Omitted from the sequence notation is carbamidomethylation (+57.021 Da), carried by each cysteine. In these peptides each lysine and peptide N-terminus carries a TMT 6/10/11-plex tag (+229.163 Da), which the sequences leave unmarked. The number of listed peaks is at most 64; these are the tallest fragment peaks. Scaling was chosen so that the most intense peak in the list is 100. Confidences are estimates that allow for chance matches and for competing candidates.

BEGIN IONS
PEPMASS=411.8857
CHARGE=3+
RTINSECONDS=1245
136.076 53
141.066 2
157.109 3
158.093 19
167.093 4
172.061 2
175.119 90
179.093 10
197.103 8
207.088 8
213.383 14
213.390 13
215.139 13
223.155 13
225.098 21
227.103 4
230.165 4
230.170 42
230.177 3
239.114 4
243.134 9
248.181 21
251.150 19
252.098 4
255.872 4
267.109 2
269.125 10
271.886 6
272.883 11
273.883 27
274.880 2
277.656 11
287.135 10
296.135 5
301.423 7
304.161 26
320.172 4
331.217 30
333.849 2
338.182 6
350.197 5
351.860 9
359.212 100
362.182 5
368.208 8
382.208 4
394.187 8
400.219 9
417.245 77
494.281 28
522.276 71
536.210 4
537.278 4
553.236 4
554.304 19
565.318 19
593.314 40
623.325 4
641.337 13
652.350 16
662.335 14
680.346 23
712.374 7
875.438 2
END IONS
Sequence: EYASHLER
Match confidence: 99%
PTMs: only the fixed ones
Calculated mass: 1232.6352 Da
Error: +0.0 ppm
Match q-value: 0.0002
Species: Mus musculus
Observed mass: 1232.635 Da
Order not shown by the fragments: none
Interpreted peaks: b1 (359.212), y1 (175.119), y3 (417.245), b2 (522.276), immonium Y (136.076), tag ion (230.170), b3 (593.314), a1 (331.217), a2 (494.281), y2 (304.161), b4 (680.346), int SH (225.098), int HL (251.150), y1-NH3 (158.093), y4 (554.304), a3 (565.318), a4 (652.350), b4-H2O (662.335), y5 (641.337), int LE-CO (215.139), int HL-CO (223.155), y4^2+ (277.656), y2-NH3 (287.135), y3-NH3 (400.219), int LE (243.134), int SH-CO (197.103), int SH-H2O (207.088), y6 (712.374), int SHL (338.182), int ASH (296.135), y4-NH3 (537.278), y5-H2O (623.325), int SHL-H2O (320.172), y1-H2O (157.109), y7 (875.438)

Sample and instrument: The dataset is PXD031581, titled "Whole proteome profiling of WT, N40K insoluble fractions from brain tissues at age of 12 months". The sample derives from Mus musculus. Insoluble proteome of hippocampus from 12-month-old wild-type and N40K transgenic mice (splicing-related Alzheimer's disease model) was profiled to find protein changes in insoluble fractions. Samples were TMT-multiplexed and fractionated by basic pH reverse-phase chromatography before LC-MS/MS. The protein sample was treated with trypsin for digestion. Fragmentation by HCD; spectra measured on Q Exactive HF.